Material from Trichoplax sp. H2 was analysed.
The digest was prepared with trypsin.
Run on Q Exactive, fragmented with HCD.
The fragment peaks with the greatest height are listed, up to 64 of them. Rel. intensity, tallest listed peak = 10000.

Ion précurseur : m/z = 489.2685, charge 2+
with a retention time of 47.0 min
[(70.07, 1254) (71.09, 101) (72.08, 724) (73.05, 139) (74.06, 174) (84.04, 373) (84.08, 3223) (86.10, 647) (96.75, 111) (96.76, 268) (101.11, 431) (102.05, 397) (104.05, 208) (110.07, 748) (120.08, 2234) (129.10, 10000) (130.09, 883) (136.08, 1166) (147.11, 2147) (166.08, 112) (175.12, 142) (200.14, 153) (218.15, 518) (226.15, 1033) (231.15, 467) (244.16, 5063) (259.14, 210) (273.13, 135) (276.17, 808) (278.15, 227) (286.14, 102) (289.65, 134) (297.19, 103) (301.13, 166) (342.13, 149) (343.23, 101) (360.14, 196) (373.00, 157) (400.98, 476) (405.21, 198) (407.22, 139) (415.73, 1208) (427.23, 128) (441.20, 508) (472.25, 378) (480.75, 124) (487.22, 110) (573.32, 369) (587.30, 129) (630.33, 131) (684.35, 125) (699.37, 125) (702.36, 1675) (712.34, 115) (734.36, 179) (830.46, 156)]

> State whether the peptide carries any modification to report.
Nope.

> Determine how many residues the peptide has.
The peptide has 8 residues.

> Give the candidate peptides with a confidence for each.
FKEETVPK
Match confidence: 99%

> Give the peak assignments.
y(1)+ = 147.11, y(2)+ = 244.16, y(3)+ = 343.23, y(5)+ = 573.32, y(6)+ = 702.36, y(7)+ = 830.46, y(7)++ = 415.73, b(2)+ = 276.17, b(3)+ = 405.21, b(6)+ = 734.36, y(1)-H2O+ = 129.10, y(1)-NH3+ = 130.09, y(2)-H2O+ = 226.15, y(6)-H2O+ = 684.35, y(7)-NH3++ = 407.22, b(2)-NH3+ = 259.14, int. EET = 360.14, Imm-P = 70.07, Imm-V = 72.08, Imm-T = 74.06, Imm-E-H2O = 84.04, Imm-K-NH3 = 84.08, Imm-K = 101.11, Imm-E = 102.05, Imm-F = 120.08

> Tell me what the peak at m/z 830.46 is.
The peak at m/z 830.46 comes from y(7)+, that is, the last 7 residues (KEETVPK), charge 1+.

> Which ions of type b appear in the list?
b2, b3 and b6.